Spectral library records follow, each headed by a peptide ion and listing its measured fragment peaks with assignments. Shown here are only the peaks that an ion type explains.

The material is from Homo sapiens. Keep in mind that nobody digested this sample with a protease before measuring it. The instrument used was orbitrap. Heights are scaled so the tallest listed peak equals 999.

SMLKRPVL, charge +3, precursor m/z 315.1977
72.082 999 V immonium
84.082 82 K-NH3 immonium
86.097 916 L/I immonium
104.054 146 M immonium
112.087 16 R-NH3 immonium
132.102 196 y1
169.134 34 int. PV-CO
191.085 319 a2
197.129 22 int. PV
217.138 152 int. ML-CO
219.080 86 b2
245.132 18 int. ML
285.203 16 int. KR
328.223 13 y3
398.288 32 int. LKR
428.775 20 y7++
481.325 109 int. KRPV
484.325 138 y4
495.340 13 int. LKRP
612.420 350 y5
725.506 138 y6
Reliability: 0.99